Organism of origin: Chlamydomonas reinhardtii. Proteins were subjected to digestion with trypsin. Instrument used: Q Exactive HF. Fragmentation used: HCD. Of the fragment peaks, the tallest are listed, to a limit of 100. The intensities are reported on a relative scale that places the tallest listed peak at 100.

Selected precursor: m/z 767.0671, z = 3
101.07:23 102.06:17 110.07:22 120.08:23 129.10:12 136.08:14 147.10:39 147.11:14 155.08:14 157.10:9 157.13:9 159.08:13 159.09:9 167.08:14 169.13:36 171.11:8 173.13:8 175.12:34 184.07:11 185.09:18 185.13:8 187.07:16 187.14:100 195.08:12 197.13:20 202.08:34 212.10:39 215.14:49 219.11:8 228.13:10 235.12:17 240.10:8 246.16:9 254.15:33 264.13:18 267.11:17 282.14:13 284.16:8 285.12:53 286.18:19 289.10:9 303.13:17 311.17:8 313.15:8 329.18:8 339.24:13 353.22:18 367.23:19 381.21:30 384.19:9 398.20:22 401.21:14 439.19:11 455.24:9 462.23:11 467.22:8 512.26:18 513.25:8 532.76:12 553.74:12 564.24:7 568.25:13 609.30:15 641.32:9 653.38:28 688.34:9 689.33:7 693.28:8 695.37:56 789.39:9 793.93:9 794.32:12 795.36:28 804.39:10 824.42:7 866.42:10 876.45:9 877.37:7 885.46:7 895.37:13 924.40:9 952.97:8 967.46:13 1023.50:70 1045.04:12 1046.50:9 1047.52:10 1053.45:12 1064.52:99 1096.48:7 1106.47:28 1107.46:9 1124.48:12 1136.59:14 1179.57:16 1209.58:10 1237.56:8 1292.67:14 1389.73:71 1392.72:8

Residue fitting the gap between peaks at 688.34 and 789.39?
The two peaks differ by 101.05; this matches threonine (T), residue mass 101.05.

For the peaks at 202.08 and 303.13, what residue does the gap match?
That is a gap of 101.05, so it matches threonine (T) (residue mass 101.05).

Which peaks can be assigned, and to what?
175.12 y1 +R | 401.21 y3 +PE | 688.34 y6 +GMV | 789.39 y7 +T | 1023.50 y9 +PH | 512.26 y9²⁺ | 1136.59 y10 +I | 1292.67 y12 +GV | 1389.73 y13 +P | 695.37 y13²⁺ | 885.46 y17²⁺ | 202.08 b2 +NS | 303.13 b3 +T | 384.19 y3-NH3 | 184.07 b2-H2O | 285.12 b3-H2O | 398.20 b4-H2O | 609.30 b6-H2O | 1047.52 b11-NH3 | 254.15 internal VPG | 264.13 internal PSP-H2O | 282.14 internal PSP | 284.16 internal SPV | 311.17 internal TLN-H2O | 329.18 internal TLN | 353.22 internal VPGV | 367.23 internal PGVI | 381.21 internal PSPV | 102.06 imm E | 110.07 imm H

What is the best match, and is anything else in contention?
NSTLNPSPVPGVIPHTGMVPER (99%)

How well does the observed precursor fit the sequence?
The m/z should be 767.0670 in theory, so the error is +0.2 ppm.